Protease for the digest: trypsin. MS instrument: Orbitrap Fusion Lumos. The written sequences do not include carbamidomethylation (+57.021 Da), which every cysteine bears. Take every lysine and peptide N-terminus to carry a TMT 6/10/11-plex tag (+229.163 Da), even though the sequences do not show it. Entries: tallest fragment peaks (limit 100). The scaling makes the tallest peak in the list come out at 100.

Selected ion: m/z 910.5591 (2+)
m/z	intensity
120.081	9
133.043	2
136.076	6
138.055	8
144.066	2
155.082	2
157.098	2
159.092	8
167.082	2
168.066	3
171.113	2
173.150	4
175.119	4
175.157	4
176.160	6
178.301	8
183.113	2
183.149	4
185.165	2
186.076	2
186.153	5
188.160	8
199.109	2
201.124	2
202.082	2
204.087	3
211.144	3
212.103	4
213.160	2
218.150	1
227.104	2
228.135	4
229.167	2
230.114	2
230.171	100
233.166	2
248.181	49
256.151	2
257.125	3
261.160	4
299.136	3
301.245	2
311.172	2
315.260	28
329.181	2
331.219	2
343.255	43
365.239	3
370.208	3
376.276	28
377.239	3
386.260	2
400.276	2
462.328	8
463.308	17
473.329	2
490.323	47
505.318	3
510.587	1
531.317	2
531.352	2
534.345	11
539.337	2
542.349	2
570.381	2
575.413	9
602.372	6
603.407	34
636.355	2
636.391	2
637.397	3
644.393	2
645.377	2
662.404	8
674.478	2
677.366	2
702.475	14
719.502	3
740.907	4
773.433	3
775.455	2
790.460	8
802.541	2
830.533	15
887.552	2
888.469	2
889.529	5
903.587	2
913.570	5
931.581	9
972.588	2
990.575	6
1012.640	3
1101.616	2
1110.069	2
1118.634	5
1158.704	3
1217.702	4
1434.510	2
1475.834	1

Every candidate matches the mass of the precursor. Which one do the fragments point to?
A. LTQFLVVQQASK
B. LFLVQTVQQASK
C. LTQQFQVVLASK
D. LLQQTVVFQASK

B.

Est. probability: 0.99
Annotated peaks: immonium F (120.081), int(TV-H2O) (183.113), int(LV-CO) (185.165), int(TV) (201.124), int(QT-H2O) (212.103), int(LV) (213.160), int(VQ) (228.135), int(QT) (230.114), intact tag (230.171), int(FL-CO) (233.166), int(QQ) (257.125), int(FL) (261.160), int(VQT-H2O) (311.172), a1 (315.260), int(VQT) (329.181), b1 (343.255), y1 (376.276), a2 (462.328), y2 (463.308), b2 (490.323), y3 (534.345), a3 (575.413), b3 (603.407), y4-H2O (644.393), y4-NH3 (645.377), y4 (662.404), a4 (674.478), b4 (702.475), y5-NH3 (773.433), y5 (790.460), a5 (802.541), b5 (830.533), y6 (889.529), a6 (903.587), b6-H2O (913.570), b6 (931.581), y7 (990.575), b7-H2O (1012.640), y8-NH3 (1101.616), y8 (1118.634), b8 (1158.704), y9 (1217.702)